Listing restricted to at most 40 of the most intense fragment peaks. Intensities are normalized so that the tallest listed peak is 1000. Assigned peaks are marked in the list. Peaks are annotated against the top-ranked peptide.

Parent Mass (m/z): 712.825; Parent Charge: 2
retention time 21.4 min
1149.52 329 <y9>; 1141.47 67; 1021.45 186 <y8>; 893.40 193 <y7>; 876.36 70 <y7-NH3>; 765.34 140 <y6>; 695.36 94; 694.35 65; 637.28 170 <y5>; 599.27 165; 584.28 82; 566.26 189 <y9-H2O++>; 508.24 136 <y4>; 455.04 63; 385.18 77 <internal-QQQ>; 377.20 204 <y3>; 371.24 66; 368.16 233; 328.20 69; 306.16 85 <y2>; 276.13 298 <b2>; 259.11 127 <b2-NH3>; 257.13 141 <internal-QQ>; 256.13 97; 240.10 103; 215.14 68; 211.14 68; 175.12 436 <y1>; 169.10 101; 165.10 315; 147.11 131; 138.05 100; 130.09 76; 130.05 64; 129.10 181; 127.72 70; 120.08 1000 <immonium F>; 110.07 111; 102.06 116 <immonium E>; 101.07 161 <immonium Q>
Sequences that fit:
1) FQQQQQEMAMR (confident)
Modified residues: none; Theoretical neutral mass: 1423.6337 Da; Explained intensity: 63%; Bonds covered: 9 of 10

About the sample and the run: Enzymatic digestion was performed using trypsin. Fragmented by HCD.